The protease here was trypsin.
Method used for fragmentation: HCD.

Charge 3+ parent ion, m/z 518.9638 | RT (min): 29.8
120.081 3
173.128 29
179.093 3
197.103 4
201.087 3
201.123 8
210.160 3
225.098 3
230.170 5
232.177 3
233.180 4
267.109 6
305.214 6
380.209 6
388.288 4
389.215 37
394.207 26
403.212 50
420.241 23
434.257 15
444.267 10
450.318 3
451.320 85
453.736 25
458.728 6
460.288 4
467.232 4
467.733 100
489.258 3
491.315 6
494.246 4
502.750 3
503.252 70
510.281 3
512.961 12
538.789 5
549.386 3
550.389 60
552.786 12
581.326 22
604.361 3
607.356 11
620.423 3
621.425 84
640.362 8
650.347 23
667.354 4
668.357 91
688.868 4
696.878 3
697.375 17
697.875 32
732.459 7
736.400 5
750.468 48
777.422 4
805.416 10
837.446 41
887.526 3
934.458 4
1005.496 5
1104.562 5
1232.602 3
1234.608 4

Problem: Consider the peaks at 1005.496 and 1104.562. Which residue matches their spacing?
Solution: The two peaks differ by 99.066; this matches valine (V), residue mass 99.068.

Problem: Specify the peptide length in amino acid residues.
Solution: The peptide is 8 residues long.

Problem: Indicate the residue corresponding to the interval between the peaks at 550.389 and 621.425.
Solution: Observed 71.036, residue mass 71.037, matched to alanine (A).

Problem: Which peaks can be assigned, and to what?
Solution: {"b5++": 467.733, "b3": 668.357, "y1": 451.320, "y3": 621.425, "b6++": 503.252, "y2": 550.389, "b4++": 403.212, "y4": 750.468, "b4-H2O++": 394.207, "b3-H2O": 650.347, "b2": 581.326, "b1": 434.257, "parent-H2O+++": 512.961, "b7++": 552.786, "b4": 805.416, "y5++": 444.267, "a3": 640.362, "y4-H2O": 732.459, "whole tag": 305.214, "b5-H2O++": 458.728, "internal HE": 267.109, "b7": 1104.562, "b6": 1005.496, "b6-H2O++": 494.246, "a4": 777.422, "internal SH-CO": 197.103, "b5": 934.458, "internal EA": 201.087, "imm(F)": 120.081, "y5": 887.526, "internal SH": 225.098}

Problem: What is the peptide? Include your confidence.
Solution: (tmtpro)-EFSHEAVK(tmtpro), high, 99%

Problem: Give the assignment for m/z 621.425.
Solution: The ion y3 accounts for m/z 621.425: the last 3 residues (AVK), charge 1+.

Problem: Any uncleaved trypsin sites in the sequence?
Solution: No site was missed.